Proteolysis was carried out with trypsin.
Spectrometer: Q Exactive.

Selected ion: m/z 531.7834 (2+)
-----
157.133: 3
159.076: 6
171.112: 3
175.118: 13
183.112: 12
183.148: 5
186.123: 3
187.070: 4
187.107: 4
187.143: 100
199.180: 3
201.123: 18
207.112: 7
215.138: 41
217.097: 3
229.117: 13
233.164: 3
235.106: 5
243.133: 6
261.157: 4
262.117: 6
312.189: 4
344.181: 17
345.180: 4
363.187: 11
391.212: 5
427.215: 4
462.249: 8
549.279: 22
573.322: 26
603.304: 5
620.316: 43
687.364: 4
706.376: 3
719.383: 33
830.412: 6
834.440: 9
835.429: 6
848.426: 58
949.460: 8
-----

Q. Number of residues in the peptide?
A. 10 amino acid residues.

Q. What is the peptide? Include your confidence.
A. TLEVASALCR
Certainty: almost certain, 99%

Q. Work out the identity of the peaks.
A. 175.118 (y1+), 391.212 (y3+), 462.249 (y4+), 549.279 (y5+), 620.316 (y6+), 719.383 (y7+), 848.426 (y8+), 215.138 (b2+), 344.181 (b3+), 830.412 (y8-H2O+), 187.143 (a2+), 159.076 (AS internal), 171.112 (VA internal), 201.123 (EV-CO internal), 229.117 (EV internal), 243.133 (LE internal)

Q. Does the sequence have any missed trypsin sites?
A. No site was missed.

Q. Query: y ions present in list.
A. y1, y3, y4, y5, y6, y7 and y8.

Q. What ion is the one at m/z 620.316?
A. m/z 620.316 is assigned as y6+, that is, the last 6 residues (ASALCR), charge 1+.

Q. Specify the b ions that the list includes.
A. b2 and b3.